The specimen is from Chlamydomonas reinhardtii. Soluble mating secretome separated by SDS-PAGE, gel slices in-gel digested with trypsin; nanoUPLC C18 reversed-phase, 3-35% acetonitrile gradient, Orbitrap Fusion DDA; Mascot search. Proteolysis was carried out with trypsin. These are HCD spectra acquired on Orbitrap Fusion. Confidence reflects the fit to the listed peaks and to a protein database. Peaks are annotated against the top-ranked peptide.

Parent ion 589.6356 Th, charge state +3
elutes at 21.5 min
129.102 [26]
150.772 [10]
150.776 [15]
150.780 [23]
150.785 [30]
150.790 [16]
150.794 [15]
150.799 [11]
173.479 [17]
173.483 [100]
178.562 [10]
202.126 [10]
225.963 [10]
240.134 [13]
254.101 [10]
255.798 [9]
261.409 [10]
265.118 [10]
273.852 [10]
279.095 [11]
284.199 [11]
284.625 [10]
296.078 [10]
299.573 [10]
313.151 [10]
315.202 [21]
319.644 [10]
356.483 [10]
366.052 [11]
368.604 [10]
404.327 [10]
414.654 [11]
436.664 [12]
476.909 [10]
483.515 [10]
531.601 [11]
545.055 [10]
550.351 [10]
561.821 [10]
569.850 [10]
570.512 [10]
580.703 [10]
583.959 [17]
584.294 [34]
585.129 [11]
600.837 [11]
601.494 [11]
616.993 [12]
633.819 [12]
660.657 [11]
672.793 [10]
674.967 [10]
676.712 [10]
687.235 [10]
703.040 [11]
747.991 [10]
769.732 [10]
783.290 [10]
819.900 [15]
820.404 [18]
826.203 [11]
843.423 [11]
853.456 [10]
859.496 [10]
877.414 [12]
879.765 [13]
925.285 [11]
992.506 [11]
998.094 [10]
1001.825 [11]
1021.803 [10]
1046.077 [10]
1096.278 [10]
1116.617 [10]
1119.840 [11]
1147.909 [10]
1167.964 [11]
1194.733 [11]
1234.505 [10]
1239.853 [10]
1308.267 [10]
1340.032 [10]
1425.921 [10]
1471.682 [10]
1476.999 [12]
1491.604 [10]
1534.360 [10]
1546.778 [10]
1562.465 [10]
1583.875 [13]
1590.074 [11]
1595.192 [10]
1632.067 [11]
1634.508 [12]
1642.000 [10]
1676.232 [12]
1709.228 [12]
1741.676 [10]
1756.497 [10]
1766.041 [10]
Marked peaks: y3 +PAK = 315.20, y9 = 843.42, y13++ = 633.82, y16++ +DEK = 819.90, y1-H2O = 129.10, prec-NH3+++ = 583.96, prec-NH3+++ isotope = 584.29, y16++ isotope = 820.40
Shortlist:
1. KDEKPPTQEAGAEAPAK [90%]
Mods: none
Precursor error: +0.2 ppm
Share of listed intensity explained: 12%
Bonds covered: 4 of 16
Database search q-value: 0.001
Neutral mass: 1765.885 Da
Order not shown by the fragments: D2-K4, P5-Q8, E9-A14, P15-K17